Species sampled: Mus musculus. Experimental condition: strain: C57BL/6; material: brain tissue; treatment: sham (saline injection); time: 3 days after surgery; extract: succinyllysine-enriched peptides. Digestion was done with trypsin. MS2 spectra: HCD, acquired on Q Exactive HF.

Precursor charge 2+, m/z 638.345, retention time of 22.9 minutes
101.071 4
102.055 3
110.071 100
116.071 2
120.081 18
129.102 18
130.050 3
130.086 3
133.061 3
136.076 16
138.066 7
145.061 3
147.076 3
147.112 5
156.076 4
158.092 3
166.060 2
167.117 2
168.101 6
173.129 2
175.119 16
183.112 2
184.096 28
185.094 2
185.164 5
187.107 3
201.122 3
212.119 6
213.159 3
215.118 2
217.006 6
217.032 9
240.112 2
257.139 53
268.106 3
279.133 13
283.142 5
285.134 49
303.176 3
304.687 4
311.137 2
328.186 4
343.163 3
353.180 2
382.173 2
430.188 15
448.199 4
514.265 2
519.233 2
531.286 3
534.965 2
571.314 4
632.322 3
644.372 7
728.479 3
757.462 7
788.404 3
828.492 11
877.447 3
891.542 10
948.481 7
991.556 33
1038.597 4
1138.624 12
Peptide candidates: {"HFYALLK(+100.02)QR": "confident"}
Elemental formula: C60H90N16O15 | Explained intensity: 65% | Bonds covered: 8 of 8 | Stretches of unproven order: none
Identified fragments: 101.071: immonium Q, 110.071: immonium H, 120.081: immonium F, 136.076: immonium Y, 158.092: y1-NH3, 175.119: y1, 257.139: a2, 283.142: internal FY-CO, 285.134: b2, 303.176: y2, 311.137: internal FY, 382.173: internal FYA, 430.188: b3-H2O, 448.199: b3, 514.265: y3-NH3, 519.233: b4, 531.286: y3, 632.322: b5, 644.372: y4, 757.462: y5, 828.492: y6, 991.556: y7, 1138.624: y8